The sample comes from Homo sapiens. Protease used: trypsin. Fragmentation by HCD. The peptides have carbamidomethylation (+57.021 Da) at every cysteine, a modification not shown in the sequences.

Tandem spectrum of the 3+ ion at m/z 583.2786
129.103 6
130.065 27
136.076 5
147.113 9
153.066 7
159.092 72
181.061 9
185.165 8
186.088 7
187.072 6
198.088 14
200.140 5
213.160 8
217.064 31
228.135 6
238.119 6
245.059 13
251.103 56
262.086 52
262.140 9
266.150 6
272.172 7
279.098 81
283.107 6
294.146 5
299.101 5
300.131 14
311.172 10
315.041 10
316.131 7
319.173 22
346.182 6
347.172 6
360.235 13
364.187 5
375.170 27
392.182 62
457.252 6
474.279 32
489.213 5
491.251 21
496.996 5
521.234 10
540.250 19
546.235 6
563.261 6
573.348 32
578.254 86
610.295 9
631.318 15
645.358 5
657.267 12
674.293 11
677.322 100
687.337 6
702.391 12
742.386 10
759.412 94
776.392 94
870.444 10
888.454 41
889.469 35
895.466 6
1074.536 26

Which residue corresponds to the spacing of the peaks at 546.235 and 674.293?
Peak-to-peak difference 128.058; matches glutamine (Q), residue mass 128.059.

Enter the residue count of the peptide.
15 residues long.

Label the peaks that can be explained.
[(129.103, "y1-H2O+"), (147.113, "y1+"), (159.092, "immonium W"), (198.088, "b2-CH4SO+"), (245.059, "b2-NH3+"), (262.086, "b2+"), (300.131, "internal NGQ"), (311.172, "b3-CH4SO+"), (347.172, "a3+"), (360.235, "y3+"), (375.170, "b3+"), (457.252, "y4-NH3+"), (474.279, "y4+"), (489.213, "b4+"), (546.235, "b5+"), (573.348, "y5+"), (610.295, "b6-CH4SO+"), (657.267, "b6-NH3+"), (674.293, "b6+"), (687.337, "y12++"), (702.391, "y6+"), (742.386, "y7-NH3+"), (759.412, "y7+"), (870.444, "y8-H2O+"), (888.454, "y8+"), (1074.536, "y9+")]

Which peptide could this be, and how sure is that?
M(+15.99)NINGQWEGEVNGRK
Est. probability: 99%

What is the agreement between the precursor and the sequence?
The error is +1.8 ppm, given a calculated m/z of 583.2775.

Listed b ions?
b2, b3, b4, b5 and b6.